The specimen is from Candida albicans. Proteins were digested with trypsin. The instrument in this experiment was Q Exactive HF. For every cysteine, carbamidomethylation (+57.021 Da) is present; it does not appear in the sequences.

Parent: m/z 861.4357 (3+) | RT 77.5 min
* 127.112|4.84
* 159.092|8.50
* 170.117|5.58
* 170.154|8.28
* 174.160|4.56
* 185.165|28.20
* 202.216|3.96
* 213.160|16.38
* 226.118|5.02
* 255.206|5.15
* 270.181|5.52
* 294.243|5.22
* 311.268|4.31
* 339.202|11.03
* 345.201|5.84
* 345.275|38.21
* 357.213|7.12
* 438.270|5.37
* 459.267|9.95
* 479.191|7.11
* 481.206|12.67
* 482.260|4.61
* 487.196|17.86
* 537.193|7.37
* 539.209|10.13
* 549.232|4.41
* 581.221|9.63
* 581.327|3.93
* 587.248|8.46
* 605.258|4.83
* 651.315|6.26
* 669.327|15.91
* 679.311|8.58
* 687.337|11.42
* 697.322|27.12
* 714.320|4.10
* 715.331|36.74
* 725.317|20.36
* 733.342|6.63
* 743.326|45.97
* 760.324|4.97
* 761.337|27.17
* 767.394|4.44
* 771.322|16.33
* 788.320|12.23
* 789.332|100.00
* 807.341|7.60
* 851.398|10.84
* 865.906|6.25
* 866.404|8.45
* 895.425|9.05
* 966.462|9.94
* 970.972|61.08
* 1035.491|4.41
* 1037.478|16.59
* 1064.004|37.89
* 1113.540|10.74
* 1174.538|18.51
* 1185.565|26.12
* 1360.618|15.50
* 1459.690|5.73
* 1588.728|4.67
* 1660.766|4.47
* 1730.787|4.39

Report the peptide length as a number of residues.
A total of 23 residues.

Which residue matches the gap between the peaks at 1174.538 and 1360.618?
The gap equals 186.080 and corresponds to tryptophan (W), which has a residue mass of 186.079.

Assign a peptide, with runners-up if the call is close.
VLGSVGEPIAAEVWHWYNDNIGR (strong)

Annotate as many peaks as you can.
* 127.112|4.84 [?]
* 159.092|8.50 [imm W]
* 170.117|5.58 [?]
* 170.154|8.28 [?]
* 174.160|4.56 [?]
* 185.165|28.20 [a2]
* 202.216|3.96 [?]
* 213.160|16.38 [b2]
* 226.118|5.02 [?]
* 255.206|5.15 [?]
* 270.181|5.52 [b3]
* 294.243|5.22 [?]
* 311.268|4.31 [?]
* 339.202|11.03 [b4-18]
* 345.201|5.84 [?]
* 345.275|38.21 [?]
* 357.213|7.12 [b4]
* 438.270|5.37 [b5-18]
* 459.267|9.95 [y4]
* 479.191|7.11 [?]
* 481.206|12.67 [?]
* 482.260|4.61 [int. PIAAE]
* 487.196|17.86 [?]
* 537.193|7.37 [?]
* 539.209|10.13 [?]
* 549.232|4.41 [?]
* 581.221|9.63 [?]
* 581.327|3.93 [int. PIAAEV]
* 587.248|8.46 [?]
* 605.258|4.83 [?]
* 651.315|6.26 [?]
* 669.327|15.91 [?]
* 679.311|8.58 [?]
* 687.337|11.42 [?]
* 697.322|27.12 [?]
* 714.320|4.10 [?]
* 715.331|36.74 [?]
* 725.317|20.36 [?]
* 733.342|6.63 [?]
* 743.326|45.97 [?]
* 760.324|4.97 [?]
* 761.337|27.17 [?]
* 767.394|4.44 [?]
* 771.322|16.33 [?]
* 788.320|12.23 [?]
* 789.332|100.00 [?]
* 807.341|7.60 [?]
* 851.398|10.84 [y7]
* 865.906|6.25 [y14(2+)]
* 866.404|8.45 [y14(2+)+i]
* 895.425|9.05 [?]
* 966.462|9.94 [?]
* 970.972|61.08 [y16(2+)]
* 1035.491|4.41 [y17(2+)]
* 1037.478|16.59 [y8]
* 1064.004|37.89 [y18(2+)]
* 1113.540|10.74 [y19(2+)]
* 1174.538|18.51 [y9]
* 1185.565|26.12 [y21(2+)]
* 1360.618|15.50 [y10]
* 1459.690|5.73 [y11]
* 1588.728|4.67 [y12]
* 1660.766|4.47 [?]
* 1730.787|4.39 [y14]

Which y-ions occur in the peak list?
y4, y7, y8, y9, y10, y11, y12, y14, y16, y17, y18, y19 and y21.